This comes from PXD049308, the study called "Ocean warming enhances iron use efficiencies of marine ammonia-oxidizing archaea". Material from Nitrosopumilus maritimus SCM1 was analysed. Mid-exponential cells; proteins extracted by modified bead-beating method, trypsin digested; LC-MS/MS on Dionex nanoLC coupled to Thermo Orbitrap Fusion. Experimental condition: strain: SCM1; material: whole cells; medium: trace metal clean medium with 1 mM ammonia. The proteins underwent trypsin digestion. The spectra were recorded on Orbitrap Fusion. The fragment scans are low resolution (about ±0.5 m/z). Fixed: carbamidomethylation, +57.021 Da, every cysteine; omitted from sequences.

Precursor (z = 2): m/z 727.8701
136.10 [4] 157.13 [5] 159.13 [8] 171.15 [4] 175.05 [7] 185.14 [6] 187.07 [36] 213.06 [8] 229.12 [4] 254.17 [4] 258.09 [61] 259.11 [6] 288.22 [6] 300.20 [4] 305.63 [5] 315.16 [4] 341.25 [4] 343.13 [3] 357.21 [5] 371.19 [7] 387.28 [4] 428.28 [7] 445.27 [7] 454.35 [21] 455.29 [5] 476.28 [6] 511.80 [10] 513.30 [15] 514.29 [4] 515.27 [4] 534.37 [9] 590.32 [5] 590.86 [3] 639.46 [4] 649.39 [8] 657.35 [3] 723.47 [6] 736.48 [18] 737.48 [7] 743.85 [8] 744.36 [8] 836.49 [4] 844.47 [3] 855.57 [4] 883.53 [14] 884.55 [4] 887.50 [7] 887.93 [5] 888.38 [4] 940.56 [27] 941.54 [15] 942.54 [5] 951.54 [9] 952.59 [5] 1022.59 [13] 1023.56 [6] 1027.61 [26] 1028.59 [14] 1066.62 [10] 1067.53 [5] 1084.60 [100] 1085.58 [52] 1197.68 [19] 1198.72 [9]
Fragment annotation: y1 +R = 175.05, y2 +L = 288.22, y3 +V = 387.28, y4 +F = 534.37, y5 +D = 649.39, y6 +S = 736.48, y7 +F = 883.53, y8 +G = 940.56, y9 +S = 1027.61, y10 +G = 1084.60, y11 +L = 1197.68, b2 +DA = 187.07, b3 +A = 258.09, b4 +L = 371.19, b5 +G = 428.28, b6 +S = 515.27, y1-H2O = 157.13, y10-H2O = 1066.62, a2 = 159.13, y6 13C = 737.48, y7 13C = 884.55, y8 13C = 941.54, y9 13C = 1028.59, y10 13C = 1085.58, y11 13C = 1198.72
Shortlist:
1) DAALGSGFSDFVLR (confident, 99%)
Chemical formula: C65H99N17O21; Error: +3.8 ppm; Cleavages seen: 12 of 13; Source protein: Cytochrome b/b6 domain (Nmar_1543, A9A4Y5); Order not fixed by the main ion series: D1-A2